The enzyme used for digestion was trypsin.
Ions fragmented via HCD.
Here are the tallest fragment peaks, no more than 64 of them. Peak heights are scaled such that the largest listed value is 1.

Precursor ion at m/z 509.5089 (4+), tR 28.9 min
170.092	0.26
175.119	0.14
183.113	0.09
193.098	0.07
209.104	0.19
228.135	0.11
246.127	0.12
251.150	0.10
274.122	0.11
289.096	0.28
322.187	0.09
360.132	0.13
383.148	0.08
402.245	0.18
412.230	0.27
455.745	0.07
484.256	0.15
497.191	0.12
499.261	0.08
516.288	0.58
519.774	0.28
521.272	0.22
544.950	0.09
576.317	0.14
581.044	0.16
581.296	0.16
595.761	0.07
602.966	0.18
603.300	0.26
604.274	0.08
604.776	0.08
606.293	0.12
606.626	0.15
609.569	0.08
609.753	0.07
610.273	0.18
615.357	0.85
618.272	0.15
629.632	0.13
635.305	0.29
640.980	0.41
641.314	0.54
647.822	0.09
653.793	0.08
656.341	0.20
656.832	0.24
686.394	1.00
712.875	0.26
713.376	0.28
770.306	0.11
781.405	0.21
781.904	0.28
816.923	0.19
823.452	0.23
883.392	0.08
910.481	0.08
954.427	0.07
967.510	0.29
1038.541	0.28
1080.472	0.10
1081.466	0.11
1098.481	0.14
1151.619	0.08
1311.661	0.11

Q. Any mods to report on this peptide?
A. Reportable modification: yes; dimethylation on the N-terminus, oxidation on M3 and carbamidomethylation on C7.

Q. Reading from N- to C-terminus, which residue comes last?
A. It is arginine (R).

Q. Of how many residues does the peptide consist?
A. Number of residues: 19.

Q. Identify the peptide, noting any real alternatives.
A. [Dimethyl]-INM[Oxidation]AHLC[Carbamidomethyl]IAGSHAVNGVAR [0.90]

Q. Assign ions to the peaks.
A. 175.12: y1 | 209.10: int(AH) | 228.14: int(GVA) | 246.13: int(LC[Carbamidomethyl]-CO) | 251.15: int(HL) | 274.12: int(LC[Carbamidomethyl]) | 322.19: int(AHL) | 402.25: y4 | 412.23: y8++ | 455.75: y9++ | 484.26: y10++ | 516.29: y5 | 519.77: y11++ | 521.27: y15+++ | 544.95: y16+++ | 576.32: y12++ | 615.36: y6 | 647.82: y13-NH3++ | 686.39: y7 | 712.88: y14++ | 713.38: y14++ 13C | 781.41: y15++ | 781.90: y15++ 13C | 816.92: y16++ | 823.45: y8 | 910.48: y9 | 967.51: y10 | 1038.54: y11 | 1151.62: y12 | 1311.66: y13